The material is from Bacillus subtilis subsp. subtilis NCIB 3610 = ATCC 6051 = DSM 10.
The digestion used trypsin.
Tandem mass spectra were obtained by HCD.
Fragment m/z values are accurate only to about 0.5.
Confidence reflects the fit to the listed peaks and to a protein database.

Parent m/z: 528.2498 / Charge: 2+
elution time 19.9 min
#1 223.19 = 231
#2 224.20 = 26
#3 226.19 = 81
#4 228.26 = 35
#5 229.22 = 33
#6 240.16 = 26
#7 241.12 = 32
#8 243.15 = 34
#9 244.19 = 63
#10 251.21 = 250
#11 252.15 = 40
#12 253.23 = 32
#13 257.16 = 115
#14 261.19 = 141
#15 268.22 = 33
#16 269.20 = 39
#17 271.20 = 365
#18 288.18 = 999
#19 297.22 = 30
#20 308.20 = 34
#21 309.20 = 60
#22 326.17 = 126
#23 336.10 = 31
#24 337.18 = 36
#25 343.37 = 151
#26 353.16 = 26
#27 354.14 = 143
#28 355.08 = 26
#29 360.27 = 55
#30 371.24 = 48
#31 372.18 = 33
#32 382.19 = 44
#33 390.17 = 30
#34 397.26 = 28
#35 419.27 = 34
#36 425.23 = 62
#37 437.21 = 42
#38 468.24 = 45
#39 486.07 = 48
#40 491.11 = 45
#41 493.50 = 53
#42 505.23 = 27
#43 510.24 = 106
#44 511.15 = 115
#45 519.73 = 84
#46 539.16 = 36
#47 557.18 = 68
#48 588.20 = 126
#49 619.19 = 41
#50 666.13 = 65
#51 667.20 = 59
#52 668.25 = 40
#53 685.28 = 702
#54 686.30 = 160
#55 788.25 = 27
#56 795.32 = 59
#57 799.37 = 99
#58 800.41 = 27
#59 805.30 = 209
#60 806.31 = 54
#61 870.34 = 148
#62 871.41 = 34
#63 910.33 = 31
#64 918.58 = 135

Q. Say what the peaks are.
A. 261.19 (y2 +NK) | 390.17 (y3 +E) | 505.23 (y4 +D) | 619.19 (y5 +N) | 805.30 (y6 +W) | 918.58 (y7 +L) | 251.21 (b2 +HL) | 437.21 (b3 +W) | 795.32 (b6 +NDE) | 243.15 (y2-H2O) | 419.27 (b3-H2O) | 223.19 (a2) | 806.31 (y6 isotope)

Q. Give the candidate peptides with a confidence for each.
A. HLWNDENK
Confidence: 99%
Lower-ranked matches: none in contention